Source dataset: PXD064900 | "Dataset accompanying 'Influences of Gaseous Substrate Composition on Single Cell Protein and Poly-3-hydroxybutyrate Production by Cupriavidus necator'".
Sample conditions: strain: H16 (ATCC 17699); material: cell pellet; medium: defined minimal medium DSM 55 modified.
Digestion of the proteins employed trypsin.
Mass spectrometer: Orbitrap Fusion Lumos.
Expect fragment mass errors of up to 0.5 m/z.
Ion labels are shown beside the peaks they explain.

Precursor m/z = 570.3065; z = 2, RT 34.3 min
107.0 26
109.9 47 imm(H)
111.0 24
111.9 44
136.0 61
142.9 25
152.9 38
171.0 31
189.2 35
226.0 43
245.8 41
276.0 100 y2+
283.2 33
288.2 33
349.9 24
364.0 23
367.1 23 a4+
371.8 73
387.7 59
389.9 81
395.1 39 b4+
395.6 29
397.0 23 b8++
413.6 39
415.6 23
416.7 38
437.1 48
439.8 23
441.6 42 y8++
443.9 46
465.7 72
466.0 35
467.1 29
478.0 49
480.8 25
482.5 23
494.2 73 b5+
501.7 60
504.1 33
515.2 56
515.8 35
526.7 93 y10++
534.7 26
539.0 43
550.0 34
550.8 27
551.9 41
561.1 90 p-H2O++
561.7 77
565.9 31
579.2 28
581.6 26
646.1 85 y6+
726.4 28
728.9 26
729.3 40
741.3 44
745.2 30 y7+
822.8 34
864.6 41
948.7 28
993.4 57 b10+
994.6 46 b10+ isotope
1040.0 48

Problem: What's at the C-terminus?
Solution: Lysine, written K.

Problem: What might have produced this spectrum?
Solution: SGIHVTPTAEK (0.98)

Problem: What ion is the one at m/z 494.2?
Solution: The signal at m/z 494.2 is annotated b5+: the first 5 residues (SGIHV), charge 1+.

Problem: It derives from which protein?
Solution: NAD-reducing hydrogenase HoxS subunit beta (hoxH, P22320), residues 87 to 97.

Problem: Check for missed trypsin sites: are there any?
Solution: None.